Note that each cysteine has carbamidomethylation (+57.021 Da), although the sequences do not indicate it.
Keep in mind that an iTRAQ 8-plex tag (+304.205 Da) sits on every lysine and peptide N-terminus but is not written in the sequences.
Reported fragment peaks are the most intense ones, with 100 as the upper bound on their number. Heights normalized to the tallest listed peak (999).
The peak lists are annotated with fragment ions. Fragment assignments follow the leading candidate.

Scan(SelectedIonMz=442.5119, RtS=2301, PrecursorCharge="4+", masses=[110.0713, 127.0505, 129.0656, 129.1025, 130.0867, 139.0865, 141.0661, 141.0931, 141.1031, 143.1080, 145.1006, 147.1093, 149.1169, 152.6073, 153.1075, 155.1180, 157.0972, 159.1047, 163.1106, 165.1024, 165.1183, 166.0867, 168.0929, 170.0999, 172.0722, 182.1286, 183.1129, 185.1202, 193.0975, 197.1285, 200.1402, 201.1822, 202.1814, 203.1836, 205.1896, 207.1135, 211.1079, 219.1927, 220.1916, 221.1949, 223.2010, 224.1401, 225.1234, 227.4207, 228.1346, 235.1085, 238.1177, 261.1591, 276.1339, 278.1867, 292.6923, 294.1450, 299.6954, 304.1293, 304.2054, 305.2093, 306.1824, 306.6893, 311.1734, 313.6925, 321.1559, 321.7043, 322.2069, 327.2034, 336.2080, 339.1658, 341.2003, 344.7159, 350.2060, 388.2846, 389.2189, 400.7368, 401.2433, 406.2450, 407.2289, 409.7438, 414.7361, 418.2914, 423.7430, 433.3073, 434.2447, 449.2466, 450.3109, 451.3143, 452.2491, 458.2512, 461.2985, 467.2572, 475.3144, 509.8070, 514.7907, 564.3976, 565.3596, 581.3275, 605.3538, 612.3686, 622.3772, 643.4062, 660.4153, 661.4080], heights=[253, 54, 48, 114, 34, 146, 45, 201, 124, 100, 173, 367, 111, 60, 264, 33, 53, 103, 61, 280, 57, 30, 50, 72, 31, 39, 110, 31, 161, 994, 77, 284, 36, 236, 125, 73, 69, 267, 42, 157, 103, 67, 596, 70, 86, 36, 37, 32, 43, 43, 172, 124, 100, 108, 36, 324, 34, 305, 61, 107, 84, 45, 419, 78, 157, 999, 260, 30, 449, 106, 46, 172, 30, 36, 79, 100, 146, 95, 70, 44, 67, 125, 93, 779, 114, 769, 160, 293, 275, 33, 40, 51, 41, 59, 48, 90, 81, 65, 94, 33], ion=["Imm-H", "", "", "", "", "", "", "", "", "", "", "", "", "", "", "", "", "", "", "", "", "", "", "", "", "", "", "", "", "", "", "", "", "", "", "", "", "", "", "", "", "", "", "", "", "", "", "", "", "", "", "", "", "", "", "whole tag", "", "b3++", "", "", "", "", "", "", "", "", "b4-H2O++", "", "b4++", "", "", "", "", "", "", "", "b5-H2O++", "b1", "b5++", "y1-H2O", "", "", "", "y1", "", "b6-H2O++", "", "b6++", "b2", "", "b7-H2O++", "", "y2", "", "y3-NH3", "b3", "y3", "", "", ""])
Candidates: {"LGHSFSLVGNK": 0.99}
PTMs: only the fixed ones
Elemental formula: C66[13C]14H131N21[15N]2O21
Intensity explained: 29%
Bonds covered: 9 of 10
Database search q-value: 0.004
Species: Capra hircus
Measured neutral mass: 1766.018 Da
Order not shown by the fragments: L7-V8

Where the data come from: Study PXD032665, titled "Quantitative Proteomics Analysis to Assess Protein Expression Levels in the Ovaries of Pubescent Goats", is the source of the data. The sample is from Capra hircus. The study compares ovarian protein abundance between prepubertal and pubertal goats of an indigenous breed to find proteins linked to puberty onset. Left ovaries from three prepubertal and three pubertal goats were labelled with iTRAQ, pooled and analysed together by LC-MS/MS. The peptides come from proteins digested with trypsin. Spectrometer: Q Exactive HF.